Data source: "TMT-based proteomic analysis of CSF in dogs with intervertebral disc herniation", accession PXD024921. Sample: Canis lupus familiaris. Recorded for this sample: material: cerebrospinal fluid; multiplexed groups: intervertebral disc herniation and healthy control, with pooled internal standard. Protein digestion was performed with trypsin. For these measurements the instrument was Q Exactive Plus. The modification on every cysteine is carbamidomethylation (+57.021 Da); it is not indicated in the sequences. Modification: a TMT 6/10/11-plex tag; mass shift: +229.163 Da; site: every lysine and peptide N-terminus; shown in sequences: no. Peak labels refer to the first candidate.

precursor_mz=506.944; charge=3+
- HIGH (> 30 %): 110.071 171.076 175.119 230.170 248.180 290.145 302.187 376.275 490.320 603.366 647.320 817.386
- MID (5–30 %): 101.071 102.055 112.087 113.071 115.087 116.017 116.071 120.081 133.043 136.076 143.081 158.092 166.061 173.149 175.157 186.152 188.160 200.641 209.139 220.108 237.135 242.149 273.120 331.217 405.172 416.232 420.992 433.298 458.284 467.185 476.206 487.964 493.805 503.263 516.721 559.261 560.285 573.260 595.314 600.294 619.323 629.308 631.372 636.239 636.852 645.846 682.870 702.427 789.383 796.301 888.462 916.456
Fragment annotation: y1 376.28; y2 433.30; y3 490.32; y4 603.37; y4^2 302.19; y5 702.43; b2 416.23; b3 503.26; b4 560.29; b5 647.32; b7 817.39; b8 916.46; b5-H2O 629.31; a5 619.32; a8 888.46; Imm-E 102.06; intact tag 230.17
Leading candidate: GESGSP[Oxidation]GVP[Oxidation]GGK
ID confidence: 75%
Precursor neutral mass: 1517.810 Da